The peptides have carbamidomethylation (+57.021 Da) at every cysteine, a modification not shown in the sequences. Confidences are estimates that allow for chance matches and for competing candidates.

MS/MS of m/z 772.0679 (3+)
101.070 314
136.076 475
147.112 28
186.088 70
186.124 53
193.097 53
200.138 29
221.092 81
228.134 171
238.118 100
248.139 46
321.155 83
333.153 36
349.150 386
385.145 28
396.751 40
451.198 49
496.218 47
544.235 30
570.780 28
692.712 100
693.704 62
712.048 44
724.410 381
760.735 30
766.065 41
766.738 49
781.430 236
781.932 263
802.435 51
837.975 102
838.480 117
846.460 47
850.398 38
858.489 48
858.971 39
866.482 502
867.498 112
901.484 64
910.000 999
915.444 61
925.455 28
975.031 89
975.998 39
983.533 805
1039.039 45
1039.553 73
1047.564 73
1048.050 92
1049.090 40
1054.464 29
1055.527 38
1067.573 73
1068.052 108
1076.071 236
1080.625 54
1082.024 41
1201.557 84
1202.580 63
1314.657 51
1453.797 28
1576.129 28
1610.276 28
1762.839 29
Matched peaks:
- y1, 147.11
- y14++, 724.41
- y15++, 781.43
- y16++, 837.98
- y17++, 866.48
- y18++, 910.00
- y19++, 983.53
- y20++, 1047.56
- y21++, 1076.07
- b2, 221.09
- b3, 349.15
- b4, 496.22
- y2-H2O, 200.14
- y18-NH3++, 901.48
- y20-NH3++, 1039.04
- a2, 193.10
- a3, 321.16
- precursor-H2O+++, 766.07
- int(GQ), 186.09
- int(LN), 228.13
- int(GQF), 333.15
- Imm-Q, 101.07
- Imm-Y, 136.08
- y15++ M+1, 781.93
- y16++ M+1, 838.48
Leading candidate: YGQFSGLNPGGRPITPPRNSAK
How sure: 90%
Formula: C102H160N32O30
Mass error: -6.9 ppm
Explained intensity: 73%
Backbone bonds with an ion: 9 of 21
Protein match: Serine/threonine-protein phosphatase PP1-alpha catalytic subunit (PPP1CA, P62136)
Location: 306-327
Measured neutral mass: 2313.182 Da

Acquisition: Origin (species): Homo sapiens. Protease: trypsin. Fragmentation mode: HCD.